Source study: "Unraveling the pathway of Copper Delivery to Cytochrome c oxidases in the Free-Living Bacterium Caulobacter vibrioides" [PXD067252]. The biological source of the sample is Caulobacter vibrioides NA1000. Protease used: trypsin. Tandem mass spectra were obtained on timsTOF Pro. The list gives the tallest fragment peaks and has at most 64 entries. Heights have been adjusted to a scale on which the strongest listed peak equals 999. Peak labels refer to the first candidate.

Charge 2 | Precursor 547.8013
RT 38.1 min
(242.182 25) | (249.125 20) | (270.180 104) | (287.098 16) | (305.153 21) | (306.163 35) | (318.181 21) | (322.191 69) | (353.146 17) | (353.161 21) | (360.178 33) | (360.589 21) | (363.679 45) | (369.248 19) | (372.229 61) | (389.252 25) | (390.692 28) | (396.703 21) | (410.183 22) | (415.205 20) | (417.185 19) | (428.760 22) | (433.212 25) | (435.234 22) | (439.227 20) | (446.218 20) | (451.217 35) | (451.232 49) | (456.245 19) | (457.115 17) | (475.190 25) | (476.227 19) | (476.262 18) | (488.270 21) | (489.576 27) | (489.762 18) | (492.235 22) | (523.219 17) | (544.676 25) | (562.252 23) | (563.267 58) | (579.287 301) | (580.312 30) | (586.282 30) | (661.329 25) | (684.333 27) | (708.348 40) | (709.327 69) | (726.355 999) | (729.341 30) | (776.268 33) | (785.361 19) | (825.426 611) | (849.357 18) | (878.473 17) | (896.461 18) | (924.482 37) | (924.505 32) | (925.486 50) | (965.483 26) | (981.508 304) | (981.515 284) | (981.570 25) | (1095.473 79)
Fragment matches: a3+ 242.182 | b3+ 270.180 | y2+ 322.191 | y5++ 363.679 | b4+ 369.248 | y3-H2O+ 433.212 | y3+ 451.232 | y4-NH3+ 562.252 | y4+ 579.287 | y5-H2O+ 708.348 | y5-NH3+ 709.327 | y5+ 726.355 | y6+ 825.426 | y7+ 924.505 | y8+ 981.515
Leading candidate: IGVVFQEFR
Conf.: almost certain, 99%
Could also be: nothing close
Elemental formula: C52H79N13O13
Calculated mass: 1093.5920 Da
Error: -3.6 ppm
Cleavages seen: 7 of 8
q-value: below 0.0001
Species: Caulobacter vibrioides